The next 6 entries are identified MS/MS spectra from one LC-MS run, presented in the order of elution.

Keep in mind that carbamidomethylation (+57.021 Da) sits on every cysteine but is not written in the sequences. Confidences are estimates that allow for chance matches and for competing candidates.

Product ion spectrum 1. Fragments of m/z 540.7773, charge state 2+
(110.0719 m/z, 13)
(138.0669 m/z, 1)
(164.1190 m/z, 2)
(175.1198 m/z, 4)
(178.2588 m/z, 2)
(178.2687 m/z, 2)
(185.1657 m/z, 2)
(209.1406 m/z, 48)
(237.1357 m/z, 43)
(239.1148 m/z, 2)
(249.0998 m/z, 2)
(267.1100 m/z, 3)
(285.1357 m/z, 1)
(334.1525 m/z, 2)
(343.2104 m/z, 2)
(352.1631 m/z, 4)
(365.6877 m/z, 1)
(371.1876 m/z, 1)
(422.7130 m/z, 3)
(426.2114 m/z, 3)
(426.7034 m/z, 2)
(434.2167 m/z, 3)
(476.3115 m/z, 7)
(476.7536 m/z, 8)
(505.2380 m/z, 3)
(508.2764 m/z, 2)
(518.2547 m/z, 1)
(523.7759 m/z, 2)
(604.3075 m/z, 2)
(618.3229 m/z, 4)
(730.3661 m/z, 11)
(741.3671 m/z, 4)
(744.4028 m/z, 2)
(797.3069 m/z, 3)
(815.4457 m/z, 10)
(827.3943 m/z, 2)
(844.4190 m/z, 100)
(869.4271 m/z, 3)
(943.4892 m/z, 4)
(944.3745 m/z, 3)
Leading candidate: HVPESQVER (confidence 0.98)
What each peak is: Imm-H (110.07) | y1 (175.12) | a2 (209.14) | b2 (237.14) | y7^2 (422.71) | y5 (618.32) | y7-NH3 (827.39) | y7 (844.42) | y8 (943.49)
Probably mixed in: IVQHVSENR, charge 2, m/z 541.29; its peaks: y4 (505.24) | y5 (604.31) | y6 (741.37) | y7 (869.43)

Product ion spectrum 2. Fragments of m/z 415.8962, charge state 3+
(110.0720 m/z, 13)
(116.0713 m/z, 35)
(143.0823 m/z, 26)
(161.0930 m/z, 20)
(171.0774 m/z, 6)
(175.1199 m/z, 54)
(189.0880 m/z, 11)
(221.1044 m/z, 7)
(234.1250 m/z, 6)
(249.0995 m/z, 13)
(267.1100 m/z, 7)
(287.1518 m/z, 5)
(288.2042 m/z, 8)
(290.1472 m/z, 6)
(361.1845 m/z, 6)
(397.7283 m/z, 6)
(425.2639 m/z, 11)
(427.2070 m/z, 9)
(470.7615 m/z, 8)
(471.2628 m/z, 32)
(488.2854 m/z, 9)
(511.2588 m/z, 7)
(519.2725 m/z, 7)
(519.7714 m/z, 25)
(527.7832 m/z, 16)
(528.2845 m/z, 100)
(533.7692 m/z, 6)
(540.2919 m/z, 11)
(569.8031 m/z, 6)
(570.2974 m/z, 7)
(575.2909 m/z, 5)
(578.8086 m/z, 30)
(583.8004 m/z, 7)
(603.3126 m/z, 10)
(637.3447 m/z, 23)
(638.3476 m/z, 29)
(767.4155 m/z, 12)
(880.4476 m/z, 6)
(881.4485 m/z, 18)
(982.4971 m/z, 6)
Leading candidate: EHIVNLDHLR (confidence 0.99)
What each peak is: Imm-H (110.07) | y1 (175.12) | b2-H2O (249.10) | b2 (267.11) | y2 (288.20) | y3 (425.26) | y4 (540.29) | b5-H2O (575.29) | y6 (767.42)

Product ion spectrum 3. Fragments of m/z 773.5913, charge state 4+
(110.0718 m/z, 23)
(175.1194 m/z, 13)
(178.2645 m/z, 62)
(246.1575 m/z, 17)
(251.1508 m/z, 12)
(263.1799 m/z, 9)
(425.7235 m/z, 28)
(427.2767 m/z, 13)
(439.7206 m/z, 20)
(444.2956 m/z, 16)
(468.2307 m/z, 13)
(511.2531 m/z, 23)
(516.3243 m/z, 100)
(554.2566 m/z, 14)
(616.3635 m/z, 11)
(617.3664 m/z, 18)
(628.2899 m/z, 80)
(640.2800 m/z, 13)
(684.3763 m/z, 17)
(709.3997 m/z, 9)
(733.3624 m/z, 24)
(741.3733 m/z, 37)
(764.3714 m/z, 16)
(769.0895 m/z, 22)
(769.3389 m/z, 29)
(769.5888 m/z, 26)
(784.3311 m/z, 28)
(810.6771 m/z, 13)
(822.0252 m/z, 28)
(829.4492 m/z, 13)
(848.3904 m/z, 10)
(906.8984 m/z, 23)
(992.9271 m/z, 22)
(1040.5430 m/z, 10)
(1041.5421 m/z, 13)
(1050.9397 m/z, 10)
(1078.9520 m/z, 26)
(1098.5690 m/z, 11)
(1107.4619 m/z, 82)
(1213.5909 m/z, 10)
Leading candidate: MRQPDLHGGDGDTGDRPHGEDDAWTEAR (confidence 0.90)
What each peak is: Imm-H (110.07) | y1 (175.12) | y2 (246.16) | int(LH) (251.15) | b7^2 (439.72) | b8^2 (468.23) | b10^2 (554.26) | b5 (628.29) | b12^2 (640.28) | y6 (733.36) | b6 (741.37) | parent-H2O^4 (769.09) | parent-NH3^4 (769.34) | parent-NH3^4 iso1 (769.59) | y22^3 (784.33) | b23^3 (810.68) | y23^3 (822.03) | y7 (848.39) | y16^2 (906.90) | y18^2 (992.93) | y20^2 (1078.95) | y21^2 (1107.46)

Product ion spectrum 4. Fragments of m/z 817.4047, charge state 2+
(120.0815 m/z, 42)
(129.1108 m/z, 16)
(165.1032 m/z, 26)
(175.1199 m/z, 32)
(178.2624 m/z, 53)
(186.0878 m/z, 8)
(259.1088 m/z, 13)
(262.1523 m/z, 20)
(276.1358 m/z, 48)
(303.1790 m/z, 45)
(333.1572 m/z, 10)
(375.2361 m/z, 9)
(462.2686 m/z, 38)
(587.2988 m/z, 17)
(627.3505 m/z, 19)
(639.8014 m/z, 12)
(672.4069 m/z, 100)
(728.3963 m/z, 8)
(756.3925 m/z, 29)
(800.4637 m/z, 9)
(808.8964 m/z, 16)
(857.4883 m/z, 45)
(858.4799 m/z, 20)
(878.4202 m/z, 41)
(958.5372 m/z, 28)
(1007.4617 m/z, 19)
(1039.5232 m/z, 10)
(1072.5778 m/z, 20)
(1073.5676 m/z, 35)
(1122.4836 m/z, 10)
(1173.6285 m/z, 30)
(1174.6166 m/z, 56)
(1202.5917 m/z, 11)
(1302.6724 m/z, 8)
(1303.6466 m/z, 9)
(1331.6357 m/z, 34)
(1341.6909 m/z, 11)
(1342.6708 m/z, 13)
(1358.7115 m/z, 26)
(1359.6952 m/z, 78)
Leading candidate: ILERDEPWYEQR (confidence 0.99)
What each peak is: y1 (175.12) | y2 (303.18) | b5 (627.35) | y9^2 (639.80) | a6 (728.40) | b6 (756.39) | parent-NH3^2 (808.90) | y6 (878.42) | y7 (1007.46) | b8 (1039.52) | y8 (1122.48) | b9 (1202.59) | a10 (1303.65) | b10 (1331.64)

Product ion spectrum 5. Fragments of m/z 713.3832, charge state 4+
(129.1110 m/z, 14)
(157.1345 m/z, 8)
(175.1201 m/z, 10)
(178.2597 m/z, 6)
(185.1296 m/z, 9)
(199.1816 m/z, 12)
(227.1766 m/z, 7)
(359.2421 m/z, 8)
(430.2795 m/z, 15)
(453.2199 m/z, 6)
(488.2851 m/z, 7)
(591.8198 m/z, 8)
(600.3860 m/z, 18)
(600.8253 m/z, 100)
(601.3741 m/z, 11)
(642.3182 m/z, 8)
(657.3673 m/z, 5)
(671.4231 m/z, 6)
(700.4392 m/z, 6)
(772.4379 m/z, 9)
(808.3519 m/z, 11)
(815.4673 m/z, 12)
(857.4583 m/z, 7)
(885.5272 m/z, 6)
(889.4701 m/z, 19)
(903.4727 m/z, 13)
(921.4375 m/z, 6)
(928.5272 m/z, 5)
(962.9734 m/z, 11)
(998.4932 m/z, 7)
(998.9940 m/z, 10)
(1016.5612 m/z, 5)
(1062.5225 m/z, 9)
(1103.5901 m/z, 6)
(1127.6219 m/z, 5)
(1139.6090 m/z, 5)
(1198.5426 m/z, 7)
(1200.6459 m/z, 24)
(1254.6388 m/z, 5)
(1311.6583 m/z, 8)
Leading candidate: IAPGWLENHAILAAEHGAAADAAGLAIAR (confidence 0.90)
What each peak is: a2 (157.13) | y1 (175.12) | b2 (185.13) | y3 (359.24) | y4 (430.28) | y6 (600.39) | y21^3 (657.37) | y7 (671.42) | y27^3 (889.47) | y10 (928.53) | y13 (1127.62)
Probably mixed in: LLPSLTELFTHR, charge 2, m/z 713.91; its peaks: b2 (227.18) | y7 (903.47) | y8 (1016.56) | y9 (1103.59) | y10 (1200.65)

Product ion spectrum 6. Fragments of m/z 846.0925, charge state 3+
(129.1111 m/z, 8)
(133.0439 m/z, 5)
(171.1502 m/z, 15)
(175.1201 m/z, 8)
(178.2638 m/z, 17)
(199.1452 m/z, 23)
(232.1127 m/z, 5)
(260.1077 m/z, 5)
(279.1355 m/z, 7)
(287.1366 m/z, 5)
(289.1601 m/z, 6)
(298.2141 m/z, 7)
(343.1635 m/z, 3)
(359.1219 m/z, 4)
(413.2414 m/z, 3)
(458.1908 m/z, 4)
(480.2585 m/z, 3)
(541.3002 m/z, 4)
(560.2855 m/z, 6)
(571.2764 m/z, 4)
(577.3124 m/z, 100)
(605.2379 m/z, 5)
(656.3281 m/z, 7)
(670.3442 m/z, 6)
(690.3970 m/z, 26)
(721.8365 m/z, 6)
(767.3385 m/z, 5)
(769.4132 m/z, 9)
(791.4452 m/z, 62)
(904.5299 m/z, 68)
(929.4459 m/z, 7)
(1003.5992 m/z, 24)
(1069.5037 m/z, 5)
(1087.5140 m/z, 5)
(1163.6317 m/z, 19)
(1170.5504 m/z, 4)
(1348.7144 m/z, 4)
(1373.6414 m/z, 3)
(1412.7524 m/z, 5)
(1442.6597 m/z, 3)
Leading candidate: VVVDQDLCGTTGQCVLTLPGTFR (confidence 0.99)
What each peak is: Imm-C(cam) (133.04) | a2 (171.15) | y1 (175.12) | b2 (199.15) | int(CV-CO) (232.11) | int(CV) (260.11) | int(TGQ) (287.14) | y5^2 (289.16) | b3 (298.21) | int(VDQ) (343.16) | int(DQD) (359.12) | b4 (413.24) | int(VDQD) (458.19) | y4 (480.26) | b5 (541.30) | y5-NH3 (560.29) | y5 (577.31) | b6 (656.33) | y6 (690.40) | b7 (769.41) | y7 (791.45) | y8 (904.53) | b8 (929.45) | y9 (1003.60) | b10-H2O (1069.50) | b10 (1087.51) | y10 (1163.63) | b11-H2O (1170.55) | y12 (1348.71) | b13 (1373.64)

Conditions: The sample originates from Rhizobium etli CFN 42. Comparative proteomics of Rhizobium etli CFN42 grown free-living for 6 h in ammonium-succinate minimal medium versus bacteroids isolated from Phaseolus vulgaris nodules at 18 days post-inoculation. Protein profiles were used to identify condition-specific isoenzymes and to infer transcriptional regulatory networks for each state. Conditions of this sample: strain: CFN42; material: bacteroids from root nodules; setting: symbiosis with Phaseolus vulgaris; time: 18 days post-inoculation. Protease used: trypsin. Precursors were fragmented using HCD; instrument: LTQ.